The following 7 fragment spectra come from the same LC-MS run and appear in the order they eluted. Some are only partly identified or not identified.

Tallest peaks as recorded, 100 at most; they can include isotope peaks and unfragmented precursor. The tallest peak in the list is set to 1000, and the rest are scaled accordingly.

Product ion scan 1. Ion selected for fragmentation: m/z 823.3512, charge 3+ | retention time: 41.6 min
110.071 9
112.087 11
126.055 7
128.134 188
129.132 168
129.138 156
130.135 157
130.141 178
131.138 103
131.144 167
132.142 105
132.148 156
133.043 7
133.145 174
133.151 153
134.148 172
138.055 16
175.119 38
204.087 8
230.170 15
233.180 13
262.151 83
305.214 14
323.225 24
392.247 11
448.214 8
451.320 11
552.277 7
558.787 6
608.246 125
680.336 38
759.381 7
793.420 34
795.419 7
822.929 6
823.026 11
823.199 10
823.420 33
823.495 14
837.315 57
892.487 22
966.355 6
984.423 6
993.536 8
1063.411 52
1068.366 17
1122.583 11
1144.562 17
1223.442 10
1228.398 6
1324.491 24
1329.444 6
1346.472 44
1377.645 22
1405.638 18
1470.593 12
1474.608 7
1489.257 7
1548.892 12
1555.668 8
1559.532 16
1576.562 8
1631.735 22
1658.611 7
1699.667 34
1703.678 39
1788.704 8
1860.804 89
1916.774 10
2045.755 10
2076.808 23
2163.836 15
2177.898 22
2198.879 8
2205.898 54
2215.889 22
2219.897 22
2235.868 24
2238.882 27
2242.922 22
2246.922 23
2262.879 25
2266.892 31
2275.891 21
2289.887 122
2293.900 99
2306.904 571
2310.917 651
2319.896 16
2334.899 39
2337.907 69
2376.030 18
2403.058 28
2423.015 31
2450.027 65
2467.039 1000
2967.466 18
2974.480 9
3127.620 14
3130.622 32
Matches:
  [TMTpro]-SC[Carbamidomethyl]QLVTETC[Carbamidomethyl]PEGGDC[Carbamidomethyl]GESR plus a sodium ion in place of a proton (+21.982 Da), site not determined (confidence 0.90)
Species: Rattus norvegicus
Labelled peaks: 112.087 -> Imm-R-NH3, 128.134 -> tag reporter, 129.132 -> tag reporter, 129.138 -> tag reporter, 130.135 -> tag reporter, 130.141 -> tag reporter, 131.138 -> tag reporter, 131.144 -> tag reporter, 132.142 -> tag reporter, 132.148 -> tag reporter, 133.043 -> Imm-C(cam), 133.145 -> tag reporter, 133.151 -> tag reporter, 134.148 -> tag reporter, 175.119 -> y(1), 262.151 -> y(2), 305.214 -> intact tag, 392.247 -> b(1), 448.214 -> y(4), 552.277 -> b(2), 608.246 -> y(5), 680.336 -> b(3), 793.420 -> b(4), 837.315 -> y(8), 892.487 -> b(5), 966.355 -> y(9), 993.536 -> b(6), 1063.411 -> y(10), 1144.562 -> b(7), 1223.442 -> y(11), 1324.491 -> y(12), 1377.645 -> a(9), 1405.638 -> b(9), 1559.532 -> y(14)-NH3, 1576.562 -> y(14), 1631.735 -> b(11), 1658.611 -> y(15)-NH3, 1788.704 -> y(16), 1860.804 -> b(14), 1916.774 -> y(17), 2076.808 -> y(18)

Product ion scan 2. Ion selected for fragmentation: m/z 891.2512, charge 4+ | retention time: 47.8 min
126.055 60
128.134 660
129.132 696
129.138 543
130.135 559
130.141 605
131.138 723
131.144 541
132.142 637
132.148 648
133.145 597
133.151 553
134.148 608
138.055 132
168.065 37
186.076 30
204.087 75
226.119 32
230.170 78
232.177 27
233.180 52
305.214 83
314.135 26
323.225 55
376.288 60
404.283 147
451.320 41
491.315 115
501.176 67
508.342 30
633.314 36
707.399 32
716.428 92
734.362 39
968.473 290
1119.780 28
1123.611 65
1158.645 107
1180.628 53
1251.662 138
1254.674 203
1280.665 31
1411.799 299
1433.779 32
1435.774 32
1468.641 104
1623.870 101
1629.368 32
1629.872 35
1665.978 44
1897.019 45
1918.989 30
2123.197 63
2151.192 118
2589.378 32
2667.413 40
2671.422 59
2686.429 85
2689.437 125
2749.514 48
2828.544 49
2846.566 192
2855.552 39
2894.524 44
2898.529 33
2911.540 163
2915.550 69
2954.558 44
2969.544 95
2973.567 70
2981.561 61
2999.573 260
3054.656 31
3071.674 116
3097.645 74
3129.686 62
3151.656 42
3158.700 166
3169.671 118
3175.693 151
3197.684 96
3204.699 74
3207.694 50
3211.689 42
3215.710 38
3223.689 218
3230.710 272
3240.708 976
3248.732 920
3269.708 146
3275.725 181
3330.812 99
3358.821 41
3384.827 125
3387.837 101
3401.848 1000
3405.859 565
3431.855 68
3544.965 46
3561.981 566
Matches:
  [TMTpro]-VSPQPPLSTK[TMTpro]PSTAEPRPPAGEAQGK[TMTpro] + a sodium ion in place of a proton (+21.982 Da) (site open) (confidence 0.40)
Labelled peaks: 128.134 -> tag reporter, 129.132 -> tag reporter, 129.138 -> tag reporter, 130.135 -> tag reporter, 130.141 -> tag reporter, 131.138 -> tag reporter, 131.144 -> tag reporter, 132.142 -> tag reporter, 132.148 -> tag reporter, 133.145 -> tag reporter, 133.151 -> tag reporter, 134.148 -> tag reporter, 305.214 -> intact tag, 376.288 -> a(1), 404.283 -> b(1), 451.320 -> y(1), 491.315 -> b(2), 508.342 -> y(2), 716.428 -> b(4), 1158.645 -> y(9), 1411.799 -> y(11), 1918.989 -> y(16), 2123.197 -> a(15), 2151.192 -> b(15), 2749.514 -> y(21), 2828.544 -> y(22)-H2O, 2846.566 -> y(22), 2855.552 -> b(22), 3054.656 -> b(24), 3071.674 -> y(24), 3158.700 -> y(25), 3561.981 -> precursor

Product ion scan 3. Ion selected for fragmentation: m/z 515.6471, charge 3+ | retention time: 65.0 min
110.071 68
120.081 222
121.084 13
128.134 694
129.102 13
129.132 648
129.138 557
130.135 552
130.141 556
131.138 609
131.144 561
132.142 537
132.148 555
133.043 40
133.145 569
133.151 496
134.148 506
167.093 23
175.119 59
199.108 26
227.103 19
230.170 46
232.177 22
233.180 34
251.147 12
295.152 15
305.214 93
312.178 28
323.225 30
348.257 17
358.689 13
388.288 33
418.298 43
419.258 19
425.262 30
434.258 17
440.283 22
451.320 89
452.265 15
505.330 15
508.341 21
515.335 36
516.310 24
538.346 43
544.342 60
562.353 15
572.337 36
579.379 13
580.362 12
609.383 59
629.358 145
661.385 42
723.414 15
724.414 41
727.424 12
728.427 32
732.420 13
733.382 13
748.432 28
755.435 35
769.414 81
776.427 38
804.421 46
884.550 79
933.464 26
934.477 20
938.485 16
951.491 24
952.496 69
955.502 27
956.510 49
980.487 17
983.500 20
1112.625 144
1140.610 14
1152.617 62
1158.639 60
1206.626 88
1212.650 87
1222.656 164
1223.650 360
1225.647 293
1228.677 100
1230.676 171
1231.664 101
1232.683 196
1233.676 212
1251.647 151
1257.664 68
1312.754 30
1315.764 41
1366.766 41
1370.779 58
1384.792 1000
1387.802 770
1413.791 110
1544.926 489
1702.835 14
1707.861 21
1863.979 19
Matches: no peptide assigned

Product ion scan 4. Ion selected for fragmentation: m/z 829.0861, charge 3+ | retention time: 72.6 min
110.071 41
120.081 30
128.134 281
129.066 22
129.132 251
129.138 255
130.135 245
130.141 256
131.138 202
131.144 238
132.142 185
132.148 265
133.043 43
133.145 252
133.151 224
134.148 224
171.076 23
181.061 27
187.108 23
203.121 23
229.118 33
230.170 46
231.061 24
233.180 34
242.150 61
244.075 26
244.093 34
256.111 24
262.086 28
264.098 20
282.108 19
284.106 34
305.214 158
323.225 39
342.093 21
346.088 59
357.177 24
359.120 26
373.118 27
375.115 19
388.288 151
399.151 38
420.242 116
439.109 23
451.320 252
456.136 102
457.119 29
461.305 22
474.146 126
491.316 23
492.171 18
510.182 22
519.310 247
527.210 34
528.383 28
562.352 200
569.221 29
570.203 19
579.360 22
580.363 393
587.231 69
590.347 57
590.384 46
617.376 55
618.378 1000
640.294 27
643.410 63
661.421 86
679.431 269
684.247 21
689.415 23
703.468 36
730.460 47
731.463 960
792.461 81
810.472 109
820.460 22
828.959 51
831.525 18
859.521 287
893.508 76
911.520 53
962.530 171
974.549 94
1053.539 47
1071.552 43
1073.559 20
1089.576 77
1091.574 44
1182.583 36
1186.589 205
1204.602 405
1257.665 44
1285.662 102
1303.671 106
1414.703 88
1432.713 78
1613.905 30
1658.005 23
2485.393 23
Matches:
  [TMTpro]-DVVIQDDDVE[Dehydrated]C[Carbamidomethyl]TMVEK[TMTpro] (confidence 0.65)
  [TMTpro]-DVVIQDDDVEC[Carbamidomethyl]T[Dehydrated]MVEK[TMTpro] (confidence 0.15)
  [TMTpro]-DVVIQDDD[Dehydrated]VEC[Carbamidomethyl]TMVEK[TMTpro] (confidence 0.05)
Localization is not certain.
Labelled peaks (top candidate): 128.134 -> tag reporter, 129.132 -> tag reporter, 129.138 -> tag reporter, 130.135 -> tag reporter, 130.141 -> tag reporter, 131.138 -> tag reporter, 131.144 -> tag reporter, 132.142 -> tag reporter, 132.148 -> tag reporter, 133.043 -> Imm-C(cam), 133.145 -> tag reporter, 133.151 -> tag reporter, 134.148 -> tag reporter, 229.118 -> internal VE, 231.061 -> internal DD, 242.150 -> internal IQ, 244.075 -> internal C[Carbamidomethyl]T-H2O, 244.093 -> internal QD, 262.086 -> internal C[Carbamidomethyl]T, 305.214 -> intact tag, 346.088 -> internal DDD, 357.177 -> internal IQD, 359.120 -> internal QDD, 373.118 -> internal E[Dehydrated]C[Carbamidomethyl]T, 420.242 -> b(1), 451.320 -> y(1), 474.146 -> internal QDDD, 491.316 -> a(2), 519.310 -> b(2), 562.352 -> y(2)-H2O, 580.363 -> y(2), 590.384 -> a(3), 618.378 -> b(3), 661.421 -> y(3)-H2O, 679.431 -> y(3), 703.468 -> a(4), 731.463 -> b(4), 792.461 -> y(4)-H2O, 810.472 -> y(4), 831.525 -> a(5), 859.521 -> b(5), 893.508 -> y(5)-H2O, 911.520 -> y(5), 974.549 -> b(6), 1053.539 -> y(6)-H2O, 1071.552 -> y(6), 1089.576 -> b(7), 1182.583 -> y(7), 1186.589 -> b(8)-H2O, 1204.602 -> b(8), 1285.662 -> b(9)-H2O, 1303.671 -> b(9), 1414.703 -> b(10)

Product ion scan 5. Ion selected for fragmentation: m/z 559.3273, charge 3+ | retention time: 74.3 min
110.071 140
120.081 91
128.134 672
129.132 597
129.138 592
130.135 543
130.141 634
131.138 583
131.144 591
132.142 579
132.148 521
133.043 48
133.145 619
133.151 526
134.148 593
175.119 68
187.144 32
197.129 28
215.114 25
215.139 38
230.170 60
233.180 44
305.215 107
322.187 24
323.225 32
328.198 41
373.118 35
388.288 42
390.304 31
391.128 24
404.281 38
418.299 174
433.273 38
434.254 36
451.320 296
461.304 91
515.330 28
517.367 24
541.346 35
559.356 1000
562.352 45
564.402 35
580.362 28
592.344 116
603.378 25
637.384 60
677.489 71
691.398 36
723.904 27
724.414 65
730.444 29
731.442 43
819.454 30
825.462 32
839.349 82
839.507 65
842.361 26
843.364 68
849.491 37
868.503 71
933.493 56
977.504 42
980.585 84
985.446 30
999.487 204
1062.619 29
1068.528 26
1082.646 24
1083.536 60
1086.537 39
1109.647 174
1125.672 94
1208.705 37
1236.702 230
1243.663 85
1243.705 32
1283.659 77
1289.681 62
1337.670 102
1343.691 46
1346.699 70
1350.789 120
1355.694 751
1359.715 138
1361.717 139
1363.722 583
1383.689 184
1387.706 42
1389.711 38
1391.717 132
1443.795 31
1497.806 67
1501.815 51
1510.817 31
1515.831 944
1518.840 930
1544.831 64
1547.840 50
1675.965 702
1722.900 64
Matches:
  [TMTpro]-QGLQMDILK[TMTpro] + a sodium ion in place of a proton (+21.982 Da) (site open) (confidence 0.40)
Labelled peaks: 128.134 -> tag reporter, 129.132 -> tag reporter, 129.138 -> tag reporter, 130.135 -> tag reporter, 130.141 -> tag reporter, 131.138 -> tag reporter, 131.144 -> tag reporter, 132.142 -> tag reporter, 132.148 -> tag reporter, 133.145 -> tag reporter, 133.151 -> tag reporter, 134.148 -> tag reporter, 305.215 -> intact tag, 433.273 -> b(1), 451.320 -> y(1), 564.402 -> y(2), 603.378 -> b(3), 677.489 -> y(3), 731.442 -> b(4), 999.487 -> b(6), 1243.705 -> y(8), 1675.965 -> precursor

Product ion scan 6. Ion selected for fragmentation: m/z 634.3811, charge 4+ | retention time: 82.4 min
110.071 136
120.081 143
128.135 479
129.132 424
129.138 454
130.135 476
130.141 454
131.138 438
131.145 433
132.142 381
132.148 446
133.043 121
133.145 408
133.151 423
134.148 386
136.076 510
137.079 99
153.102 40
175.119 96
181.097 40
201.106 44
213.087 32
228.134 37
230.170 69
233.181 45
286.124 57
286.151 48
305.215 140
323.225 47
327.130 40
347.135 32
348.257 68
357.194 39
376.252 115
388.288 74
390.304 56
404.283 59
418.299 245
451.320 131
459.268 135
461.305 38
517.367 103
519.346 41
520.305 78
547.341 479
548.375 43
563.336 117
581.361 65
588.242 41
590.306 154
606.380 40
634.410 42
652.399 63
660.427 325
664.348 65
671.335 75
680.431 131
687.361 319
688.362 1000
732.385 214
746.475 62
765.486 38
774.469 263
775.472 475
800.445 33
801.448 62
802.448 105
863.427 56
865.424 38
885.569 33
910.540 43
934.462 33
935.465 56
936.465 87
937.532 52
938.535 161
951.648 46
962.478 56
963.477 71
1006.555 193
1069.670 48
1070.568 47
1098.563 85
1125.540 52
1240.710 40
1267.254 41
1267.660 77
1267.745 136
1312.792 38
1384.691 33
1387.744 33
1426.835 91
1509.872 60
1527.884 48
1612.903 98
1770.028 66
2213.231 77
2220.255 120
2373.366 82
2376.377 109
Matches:
  [TMTpro]-IYALPDDLVEVK[TMTpro]PK[TMTpro] plus a sodium ion in place of a proton (+21.982 Da), site not determined (confidence 0.40)
Labelled peaks: 128.135 -> tag reporter, 129.132 -> tag reporter, 129.138 -> tag reporter, 130.135 -> tag reporter, 130.141 -> tag reporter, 131.138 -> tag reporter, 131.145 -> tag reporter, 132.142 -> tag reporter, 132.148 -> tag reporter, 133.145 -> tag reporter, 133.151 -> tag reporter, 134.148 -> tag reporter, 136.076 -> Imm-Y, 137.079 -> Imm-Y+i, 305.215 -> intact tag, 390.304 -> a(1), 418.299 -> b(1), 451.320 -> y(1), 548.375 -> y(2), 581.361 -> b(2), 652.399 -> b(3), 765.486 -> b(4), 1770.028 -> y(10)

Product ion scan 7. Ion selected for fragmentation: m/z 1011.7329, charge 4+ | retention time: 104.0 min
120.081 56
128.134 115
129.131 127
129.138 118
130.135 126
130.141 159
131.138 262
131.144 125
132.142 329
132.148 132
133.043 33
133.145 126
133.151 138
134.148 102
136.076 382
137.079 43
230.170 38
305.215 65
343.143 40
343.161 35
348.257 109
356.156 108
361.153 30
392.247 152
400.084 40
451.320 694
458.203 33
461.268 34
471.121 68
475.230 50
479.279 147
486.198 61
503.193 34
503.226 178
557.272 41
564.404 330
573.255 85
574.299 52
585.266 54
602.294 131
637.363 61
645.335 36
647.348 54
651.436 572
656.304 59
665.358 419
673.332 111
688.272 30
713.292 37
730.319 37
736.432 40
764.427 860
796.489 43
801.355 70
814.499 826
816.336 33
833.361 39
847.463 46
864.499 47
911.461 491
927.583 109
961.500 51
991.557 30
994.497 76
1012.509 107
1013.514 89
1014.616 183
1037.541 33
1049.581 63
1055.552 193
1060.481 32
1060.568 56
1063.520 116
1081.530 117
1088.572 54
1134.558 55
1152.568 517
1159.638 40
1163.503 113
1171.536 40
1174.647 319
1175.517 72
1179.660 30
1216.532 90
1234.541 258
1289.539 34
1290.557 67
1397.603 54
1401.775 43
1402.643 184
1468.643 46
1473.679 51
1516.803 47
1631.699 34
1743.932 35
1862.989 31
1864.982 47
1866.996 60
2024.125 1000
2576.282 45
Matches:
  [TMTpro]-SSWVM[Oxidation]TC[Trioxidation]AYAPSGNFVAC[Carbamidomethyl]GGLDNIC[Carbamidomethyl]SIYSLK[TMTpro] (confidence 0.90)
Order not fixed by the main ion series: T6-C7, P11-F15, V16-C18, G19-L21, N23-I24
Labelled peaks: 120.081 -> Imm-F, 128.134 -> tag reporter, 129.131 -> tag reporter, 129.138 -> tag reporter, 130.135 -> tag reporter, 130.141 -> tag reporter, 131.138 -> tag reporter, 131.144 -> tag reporter, 132.142 -> tag reporter, 132.148 -> tag reporter, 133.043 -> Imm-C(cam), 133.145 -> tag reporter, 133.151 -> tag reporter, 134.148 -> tag reporter, 136.076 -> Imm-Y, 137.079 -> Imm-Y+i, 305.215 -> intact tag, 343.143 -> internal IC[Carbamidomethyl]S-H2O, 343.161 -> internal LDN, 356.156 -> internal PSGN, 361.153 -> internal IC[Carbamidomethyl]S, 392.247 -> b(1), 400.084 -> internal M[Oxidation]TC[Trioxidation], 451.320 -> y(1), 461.268 -> b(2)-H2O, 471.121 -> internal M[Oxidation]TC[Trioxidation]A, 479.279 -> b(2), 503.193 -> internal DNIC[Carbamidomethyl], 503.226 -> internal PSGNF, 564.404 -> y(2), 602.294 -> internal PSGNFV, 637.363 -> a(3), 647.348 -> b(3)-H2O, 651.436 -> y(3), 665.358 -> b(3), 736.432 -> a(4), 764.427 -> b(4), 796.489 -> y(4)-H2O, 814.499 -> y(4), 847.463 -> b(5)-CH4SO, 911.461 -> b(5), 927.583 -> y(5), 994.497 -> b(6)-H2O, 1014.616 -> y(6), 1037.541 -> y(16)^2, 1163.503 -> b(7), 1174.647 -> y(7), 1216.532 -> b(8)-H2O, 1234.541 -> b(8), 1397.603 -> b(9), 1401.775 -> y(9), 1468.643 -> b(10), 1516.803 -> y(10), 1743.932 -> y(13), 2576.282 -> y(21)

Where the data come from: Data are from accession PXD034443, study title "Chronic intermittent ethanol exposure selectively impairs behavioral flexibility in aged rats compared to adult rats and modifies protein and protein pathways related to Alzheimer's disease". Organism of origin: Rattus norvegicus. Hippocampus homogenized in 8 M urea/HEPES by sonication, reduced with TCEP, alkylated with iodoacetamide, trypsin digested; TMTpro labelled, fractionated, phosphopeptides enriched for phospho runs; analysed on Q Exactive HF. Recorded for this sample: material: hippocampus; time: aged (70 weeks old at start); tmt mix: ethanol gavage and water gavage rats; fraction: 9. The protease used was trypsin. Spectrometer: Q Exactive HF.